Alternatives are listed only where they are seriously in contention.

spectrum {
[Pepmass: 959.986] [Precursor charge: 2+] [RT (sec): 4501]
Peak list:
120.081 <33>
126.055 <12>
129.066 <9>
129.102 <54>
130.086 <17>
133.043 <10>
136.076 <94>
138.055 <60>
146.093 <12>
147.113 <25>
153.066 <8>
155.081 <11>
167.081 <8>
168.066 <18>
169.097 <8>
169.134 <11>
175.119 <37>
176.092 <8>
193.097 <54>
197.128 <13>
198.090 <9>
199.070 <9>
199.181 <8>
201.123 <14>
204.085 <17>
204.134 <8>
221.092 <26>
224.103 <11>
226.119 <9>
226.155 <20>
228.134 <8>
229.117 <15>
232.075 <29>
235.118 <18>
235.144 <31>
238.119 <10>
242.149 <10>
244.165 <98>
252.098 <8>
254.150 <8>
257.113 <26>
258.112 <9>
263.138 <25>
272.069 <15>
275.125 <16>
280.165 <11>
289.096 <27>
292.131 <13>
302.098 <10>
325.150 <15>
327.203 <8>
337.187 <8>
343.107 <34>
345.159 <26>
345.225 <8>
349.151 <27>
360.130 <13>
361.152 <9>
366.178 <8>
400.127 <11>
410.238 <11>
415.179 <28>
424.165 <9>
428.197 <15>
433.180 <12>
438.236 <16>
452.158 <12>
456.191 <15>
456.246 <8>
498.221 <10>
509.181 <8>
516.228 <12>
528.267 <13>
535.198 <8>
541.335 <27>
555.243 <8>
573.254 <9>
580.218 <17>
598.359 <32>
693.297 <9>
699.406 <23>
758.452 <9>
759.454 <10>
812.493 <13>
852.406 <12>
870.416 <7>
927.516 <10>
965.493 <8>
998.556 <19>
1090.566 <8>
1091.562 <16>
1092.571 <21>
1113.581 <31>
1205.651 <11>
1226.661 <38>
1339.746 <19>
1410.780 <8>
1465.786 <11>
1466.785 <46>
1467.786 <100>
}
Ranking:
1. GYQC(cam)AILDADITGPSIPK 0.99
Formula: C84H135N21O28S; Theoretical neutral mass: 1917.9506 Da; Bonds covered: 14 of 17; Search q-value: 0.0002; Organism: Treponema denticola; Measured neutral mass: 1917.957 Da; Residues whose order the peaks leave open: G1-Y2, P14-I16
Matched peaks: 147.113 y1; 244.165 y2; 541.335 y5; 598.359 y6; 699.406 y7; 812.493 y8; 927.516 y9; 998.556 y10; 1113.581 y11; 1226.661 y12; 1339.746 y13; 1410.780 y14; 221.092 b2; 349.151 b3; 509.181 b4; 580.218 b5; 693.297 b6; 129.102 y1-H2O; 130.086 y1-NH3; 226.155 y2-H2O; 193.097 a2; 302.098 int DAD; 345.159 int C(cam)AI; 360.130 int QC(cam)A; 452.158 int YQC(cam); 133.043 Imm-C(cam); 136.076 Imm-Y

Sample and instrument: The sample was sourced from Treponema denticola ATCC 35405. Proteolytic enzyme: trypsin. Run on Q Exactive.